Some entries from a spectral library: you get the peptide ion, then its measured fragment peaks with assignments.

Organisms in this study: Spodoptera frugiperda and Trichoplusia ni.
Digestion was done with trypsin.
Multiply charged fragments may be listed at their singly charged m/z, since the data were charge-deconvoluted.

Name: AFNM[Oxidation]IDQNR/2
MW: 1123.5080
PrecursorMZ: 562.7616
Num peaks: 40
110.072 14
120.081 100 imm. F
129.066 85
129.102 35
130.086 20
133.043 17
147.076 12
147.113 40
175.119 25 y1
181.061 29
191.118 79 a2
214.053 12
219.113 24 b2
234.145 19
244.075 30
244.166 10
260.197 18
262.087 24
272.070 29
331.160 10
333.156 17 b3
348.188 31
387.100 13
417.220 49 y3
420.228 37
449.235 19
519.297 22
532.247 59 y4
544.312 17
634.327 12
645.331 49 y5
721.354 22
728.368 27 y6-CH4SO
808.359 20
825.384 15
825.392 10
836.380 29
842.411 50 y7-CH4SO
906.410 12 y7
972.454 16
P(correct): 0.99

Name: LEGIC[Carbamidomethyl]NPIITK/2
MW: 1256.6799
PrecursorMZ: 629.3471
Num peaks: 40
110.072 13
120.081 26
129.103 25 y1-H2O
130.087 13 y1-NH3
133.043 19 imm. C(cam)
136.076 21
143.118 33 internal GI-CO
147.113 23 y1
159.092 8
171.113 7 internal GI
175.119 8
183.149 18 internal PI-CO
187.072 9 internal EG
187.144 23
197.129 8
211.144 17 internal PI
215.139 100 a2
243.134 54 b2
244.166 6
248.161 31 y2
254.150 7
275.081 24 internal C[Carbamidomethyl]N
282.145 7 b3-H2O
300.155 50 b3
324.228 11 internal PII
325.188 10 internal NPI
361.245 20 y3
372.134 7 internal C[Carbamidomethyl]NP
385.245 10
457.224 10
485.217 17 internal IC[Carbamidomethyl]NP
565.260 6
571.382 42 y5
598.303 7
655.325 7
685.424 15 y6
720.321 9
833.407 6
845.455 40 y7
1015.561 29 y9
P(correct): 0.99

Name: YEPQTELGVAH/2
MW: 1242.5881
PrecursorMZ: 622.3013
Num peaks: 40
110.071 42 imm. H
115.087 24
129.102 7
136.075 99 imm. Y
156.076 100 y1
166.061 7
175.119 12
198.123 18 internal PQ-CO
202.086 14
209.106 7
226.118 54 internal PQ
227.113 51 y2
251.150 7
265.118 70 a2
293.113 19 b2
309.155 7 internal PQT-H2O
326.181 6 y3
327.165 15 internal PQT
383.202 27 y4
438.198 5
456.209 16 internal EPQT
467.242 9 y9-H2O 2+
496.287 19 y5
553.296 5
569.292 6 internal PQTEL
608.301 9
625.330 7 y6
626.317 8 internal PQTELG
681.349 6
697.384 6
708.365 6 y7-H2O
726.377 41 y7
778.404 6
796.418 5
836.424 14 y8-H2O
837.410 13 y8-NH3
854.432 7 y8
934.467 16 y9-NH3
951.487 47 y9
993.535 10
P(correct): 0.99

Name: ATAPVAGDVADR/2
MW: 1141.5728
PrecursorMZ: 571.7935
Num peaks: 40
110.072 12
115.087 3
120.081 9
129.066 3 internal AG
129.102 10
130.086 4
136.076 7
141.102 9 internal AP-CO
145.097 7 a2
147.113 5
155.082 49 b2-H2O
158.092 4 y1-NH3
169.097 13 internal AP
169.134 73 internal PV-CO
171.113 3 internal VA
173.092 8 b2
175.119 45 y1
181.097 8
195.088 3
197.129 34 internal PV
201.123 3
214.155 3
226.119 20 b3-H2O
254.113 5
268.166 16 internal APV
339.203 3 internal APVA
344.157 4 y3-NH3
361.183 5 y3
411.247 3
440.214 5 internal PVAGD
460.252 31 y4
554.317 3
575.279 6 y5
632.299 35 y6
637.343 7
703.337 100 y7
802.405 35 y8
881.424 4
899.458 67 y9
970.496 8 y10
P(correct): 0.99

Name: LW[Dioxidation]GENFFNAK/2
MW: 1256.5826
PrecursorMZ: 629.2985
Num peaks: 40
120.081 37 imm. F
129.103 24 y1-H2O
130.087 14 y1-NH3
131.118 55
136.076 10
141.102 13
146.060 32
147.113 26 y1
157.134 16
174.055 100
175.119 12
185.071 8
185.129 15
185.165 14
202.050 13
211.108 8
213.066 17
218.150 26 y2
234.124 10 internal NF-CO
240.077 26
262.119 18 internal NF
301.114 13 internal GEN
315.166 19 y3-NH3
332.156 16
332.192 43 y3
345.159 7
353.161 22
409.187 13 internal NFF
420.188 8
448.182 9 internal GENF
462.236 9 y4-NH3
479.263 38 y4
626.330 18 y5
729.445 10
740.374 22 y6
869.415 13 y7
926.437 41 y8
958.552 12
1127.484 7 y9-NH3
1144.508 8 y9
P(correct): 0.90